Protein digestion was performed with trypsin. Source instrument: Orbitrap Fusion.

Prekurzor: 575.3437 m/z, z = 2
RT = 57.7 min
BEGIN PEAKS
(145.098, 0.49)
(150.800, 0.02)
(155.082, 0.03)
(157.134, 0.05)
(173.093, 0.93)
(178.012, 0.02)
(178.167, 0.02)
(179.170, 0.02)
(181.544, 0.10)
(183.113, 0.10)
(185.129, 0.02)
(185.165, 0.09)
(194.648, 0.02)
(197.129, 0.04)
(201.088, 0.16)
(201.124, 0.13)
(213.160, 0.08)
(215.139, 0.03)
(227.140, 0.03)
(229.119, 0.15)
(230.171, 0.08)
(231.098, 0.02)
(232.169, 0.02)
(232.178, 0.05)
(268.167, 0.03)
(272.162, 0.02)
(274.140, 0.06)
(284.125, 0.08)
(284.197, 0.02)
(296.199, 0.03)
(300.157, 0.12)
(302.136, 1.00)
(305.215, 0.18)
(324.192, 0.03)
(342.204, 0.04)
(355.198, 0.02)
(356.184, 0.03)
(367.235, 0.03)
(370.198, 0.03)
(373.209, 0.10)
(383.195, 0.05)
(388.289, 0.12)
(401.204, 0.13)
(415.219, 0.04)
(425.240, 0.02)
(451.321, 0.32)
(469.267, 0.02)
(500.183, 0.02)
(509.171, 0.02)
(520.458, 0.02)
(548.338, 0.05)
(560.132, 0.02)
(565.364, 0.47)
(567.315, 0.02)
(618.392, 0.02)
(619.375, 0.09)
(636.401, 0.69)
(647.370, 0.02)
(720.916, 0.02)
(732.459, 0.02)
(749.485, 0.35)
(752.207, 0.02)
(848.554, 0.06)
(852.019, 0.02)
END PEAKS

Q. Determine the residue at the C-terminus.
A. That is lysine (K).

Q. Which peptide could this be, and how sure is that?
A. TAEVLANK(+304.21) - confident, 99%

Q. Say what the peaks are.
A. a2 (145.098); b2-H2O (155.082); internal-LA-CO (157.134); b2 (173.093); internal-LA (185.129); internal-VL-CO (185.165); internal-AE (201.088); internal-EV-CO (201.124); internal-VL (213.160); internal-EV (229.119); a3 (274.140); b3-H2O (284.125); internal-VLA (284.197); internal-AEV (300.157); b3 (302.136); whole tag (305.215); internal-EVL-H2O (324.192); internal-EVL (342.204); a4 (373.209); b4-H2O (383.195); b4 (401.204); y1 (451.321); y2-NH3 (548.338); y2 (565.364); b6-H2O (567.315); y3-H2O (618.392); y3-NH3 (619.375); y3 (636.401); y4-NH3 (732.459); y4 (749.485); y5 (848.554)

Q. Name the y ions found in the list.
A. y1, y2, y3, y4 and y5.

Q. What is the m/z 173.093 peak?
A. At m/z 173.093 the ion is b2, which denotes the first 2 residues (TA), charge 1+.

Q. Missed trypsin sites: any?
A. Count: 0.

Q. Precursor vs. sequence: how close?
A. Theory gives m/z 575.3436; the error is then +0.2 ppm.